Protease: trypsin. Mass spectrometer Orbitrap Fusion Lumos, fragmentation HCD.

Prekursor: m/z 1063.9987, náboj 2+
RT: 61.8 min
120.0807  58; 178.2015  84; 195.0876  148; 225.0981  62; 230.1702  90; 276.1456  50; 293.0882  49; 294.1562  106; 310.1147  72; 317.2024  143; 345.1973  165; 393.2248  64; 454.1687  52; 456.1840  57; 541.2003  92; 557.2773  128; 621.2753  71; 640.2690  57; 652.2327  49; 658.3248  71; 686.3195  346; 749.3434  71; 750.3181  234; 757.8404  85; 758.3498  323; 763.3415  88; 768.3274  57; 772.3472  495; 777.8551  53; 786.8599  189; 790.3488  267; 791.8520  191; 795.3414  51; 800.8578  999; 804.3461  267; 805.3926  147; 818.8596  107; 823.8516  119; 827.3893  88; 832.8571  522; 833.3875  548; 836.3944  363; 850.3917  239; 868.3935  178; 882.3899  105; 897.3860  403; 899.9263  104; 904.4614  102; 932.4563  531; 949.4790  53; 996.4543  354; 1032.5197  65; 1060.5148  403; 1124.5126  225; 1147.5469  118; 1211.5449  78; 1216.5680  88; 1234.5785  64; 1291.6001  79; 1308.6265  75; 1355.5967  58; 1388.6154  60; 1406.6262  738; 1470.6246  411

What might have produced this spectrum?
(tmt)-DM(ox)EEFVQSSGDHGVVVF
Match confidence: near certain, 99%

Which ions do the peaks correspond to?
345.1973 → b1
621.2753 → b3
750.3181 → b4
897.3860 → b5
996.4543 → b6
1124.5126 → b7
1211.5449 → b8
1355.5967 → b10
1470.6246 → b11
804.3461 → b12^2+
832.8571 → b13^2+
882.3899 → b14^2+
557.2773 → b3-CH4SO
686.3195 → b4-CH4SO
833.3875 → b5-CH4SO
932.4563 → b6-CH4SO
1060.5148 → b7-CH4SO
1147.5469 → b8-CH4SO
1234.5785 → b9-CH4SO
1291.6001 → b10-CH4SO
1406.6262 → b11-CH4SO
795.3414 → b12-H2O^2+
823.8516 → b13-H2O^2+
317.2024 → a1
294.1562 → int. HGV
310.1147 → int. GDH
393.2248 → int. HGVV
120.0807 → imm F
230.1702 → cleaved tag

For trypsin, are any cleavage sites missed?
Count: 0.

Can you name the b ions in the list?
b1, b3, b4, b5, b6, b7, b8, b10, b11, b12, b13 and b14.

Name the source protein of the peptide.
UDP-glucuronosyltransferase 2B17 (Ugt2b17, P17717), residues 292 to 308; number of other genes with the same peptide: 2.